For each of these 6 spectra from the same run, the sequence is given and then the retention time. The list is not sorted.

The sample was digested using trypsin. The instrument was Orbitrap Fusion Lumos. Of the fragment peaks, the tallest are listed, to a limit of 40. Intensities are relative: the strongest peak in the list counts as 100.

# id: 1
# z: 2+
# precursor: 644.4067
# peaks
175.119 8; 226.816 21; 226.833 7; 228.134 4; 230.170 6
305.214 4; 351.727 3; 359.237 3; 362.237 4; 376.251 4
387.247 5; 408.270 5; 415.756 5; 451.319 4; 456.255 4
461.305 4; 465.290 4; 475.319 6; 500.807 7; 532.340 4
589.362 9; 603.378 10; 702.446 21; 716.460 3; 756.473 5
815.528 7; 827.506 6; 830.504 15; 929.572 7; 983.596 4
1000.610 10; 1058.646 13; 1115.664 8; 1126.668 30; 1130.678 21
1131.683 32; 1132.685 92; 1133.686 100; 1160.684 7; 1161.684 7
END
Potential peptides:
* [+304.2071]-GVAGLINAIR (prob. 99%)
Fragment matches:
mz,ion
175.119,y1
359.237,y3
756.473,y7
827.506,y8
362.237,b1
461.305,b2
532.340,b3
589.362,b4
702.446,b5
815.528,b6
929.572,b7
1000.610,b8
456.255,y4-NH3
305.214,cleaved tag
Recorded at 79.2 min

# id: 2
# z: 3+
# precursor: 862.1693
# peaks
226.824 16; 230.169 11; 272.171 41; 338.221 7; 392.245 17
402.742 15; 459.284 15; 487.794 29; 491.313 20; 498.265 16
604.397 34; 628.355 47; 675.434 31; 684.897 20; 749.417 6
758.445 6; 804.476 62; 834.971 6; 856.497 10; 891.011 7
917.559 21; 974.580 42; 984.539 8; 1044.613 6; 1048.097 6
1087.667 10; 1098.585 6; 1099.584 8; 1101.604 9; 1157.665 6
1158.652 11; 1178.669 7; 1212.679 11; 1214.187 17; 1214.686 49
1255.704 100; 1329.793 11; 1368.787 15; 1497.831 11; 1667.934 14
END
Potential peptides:
* [+304.2071]-SVLAELGLELPGGNK[+304.2071]PEPR (prob. 99%)
Fragment matches:
mz,ion
272.171,y2
498.265,y4
1044.613,y6
1158.652,y8
1255.704,y9
628.355,y9++
1368.787,y10
684.897,y10++
1497.831,y11
749.417,y11++
1667.934,y13
891.011,y14++
392.245,b1
491.313,b2
604.397,b3
675.434,b4
804.476,b5
917.559,b6
974.580,b7
1087.667,b8
1329.793,b10
856.497,p-NH3+++
758.445,int(PGGNK[+304.2071])
Recorded at 85.5 min

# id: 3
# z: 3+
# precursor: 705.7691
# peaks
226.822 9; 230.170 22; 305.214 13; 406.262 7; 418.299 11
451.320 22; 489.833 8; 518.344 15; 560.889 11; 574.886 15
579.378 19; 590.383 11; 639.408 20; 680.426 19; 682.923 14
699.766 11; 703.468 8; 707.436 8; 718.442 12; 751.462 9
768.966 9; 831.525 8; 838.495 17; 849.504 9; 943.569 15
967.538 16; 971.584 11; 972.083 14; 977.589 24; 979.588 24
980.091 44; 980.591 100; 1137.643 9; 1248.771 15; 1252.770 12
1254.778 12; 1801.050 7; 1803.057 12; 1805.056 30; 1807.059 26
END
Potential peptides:
* [+304.2071]-LK[+304.2071]QGIESATQK[+304.2071] (prob. 99%)
Fragment matches:
mz,ion
451.320,y1
579.378,y2
680.426,y3
751.462,y4
838.495,y5
967.538,y6
1137.643,y8
849.504,y10++
418.299,b1
489.833,b3++
518.344,b4++
574.886,b5++
639.408,b6++
682.923,b7++
718.442,b8++
768.966,b9++
699.766,p-H2O+++
305.214,cleaved tag
Probable co-eluting peptide: [+304.2071]-TLALQAGK[+304.2071] (2+, m/z 705.45): b3 590.383, b4 703.468, y4 707.436, b5 831.525
Recorded at 57.5 min

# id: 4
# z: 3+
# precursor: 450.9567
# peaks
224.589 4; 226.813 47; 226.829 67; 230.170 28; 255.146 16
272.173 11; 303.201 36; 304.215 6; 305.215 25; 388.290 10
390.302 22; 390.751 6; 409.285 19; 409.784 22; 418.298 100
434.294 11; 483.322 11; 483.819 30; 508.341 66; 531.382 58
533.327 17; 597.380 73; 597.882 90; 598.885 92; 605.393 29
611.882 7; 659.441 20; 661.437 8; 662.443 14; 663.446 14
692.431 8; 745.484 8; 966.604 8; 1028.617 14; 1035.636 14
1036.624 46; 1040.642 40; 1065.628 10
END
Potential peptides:
* [+304.2071]-IIQSPGK[+304.2071] (prob. 95%)
Fragment matches:
mz,ion
508.341,y2
605.393,y3
303.201,y3++
692.431,y4
418.298,b1
531.382,b2
659.441,b3
434.294,y1-NH3
390.302,a1
305.215,cleaved tag
Recorded at 53.7 min

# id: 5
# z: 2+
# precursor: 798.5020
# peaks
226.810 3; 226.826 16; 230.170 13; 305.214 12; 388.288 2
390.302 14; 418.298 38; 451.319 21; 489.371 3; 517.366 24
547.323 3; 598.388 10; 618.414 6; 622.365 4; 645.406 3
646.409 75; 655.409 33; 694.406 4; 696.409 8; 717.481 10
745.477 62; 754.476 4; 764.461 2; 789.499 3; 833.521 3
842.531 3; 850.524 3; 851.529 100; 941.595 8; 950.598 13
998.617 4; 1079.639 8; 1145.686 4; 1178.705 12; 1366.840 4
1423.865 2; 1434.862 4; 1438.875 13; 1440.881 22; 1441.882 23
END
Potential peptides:
* [+304.2071]-LVEVPVGFK[+304.2071] (prob. 99%)
Fragment matches:
mz,ion
451.319,y1
598.388,y2
655.409,y3
754.476,y4
851.529,y5
950.598,y6
1079.639,y7
1178.705,y8
418.298,b1
517.366,b2
646.409,b3
745.477,b4
842.531,b5
941.595,b6
998.617,b7
1145.686,b8
390.302,a1
489.371,a2
618.414,a3
717.481,a4
789.499,p-H2O++
305.214,cleaved tag
Recorded at 82.3 min

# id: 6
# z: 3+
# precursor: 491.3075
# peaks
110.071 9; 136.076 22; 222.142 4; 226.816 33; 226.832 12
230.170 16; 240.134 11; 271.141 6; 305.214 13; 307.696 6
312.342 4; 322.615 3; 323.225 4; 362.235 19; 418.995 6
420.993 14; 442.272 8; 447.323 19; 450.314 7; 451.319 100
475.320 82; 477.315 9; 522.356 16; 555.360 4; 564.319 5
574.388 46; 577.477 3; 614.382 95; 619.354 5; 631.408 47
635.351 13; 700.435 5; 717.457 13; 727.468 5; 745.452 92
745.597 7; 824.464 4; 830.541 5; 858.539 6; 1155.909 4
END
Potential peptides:
* [+304.2071]-GIVGNIYK[+304.2071] (prob. 99%)
Fragment matches:
mz,ion
451.319,y1
614.382,y2
307.696,y2++
727.468,y3
362.235,b1
475.320,b2
574.388,b3
631.408,b4
745.452,b5
858.539,b6
447.323,a2
717.457,a5
830.541,a6
271.141,int(VGN)
136.076,imm(Y)
305.214,cleaved tag
Recorded at 64.8 min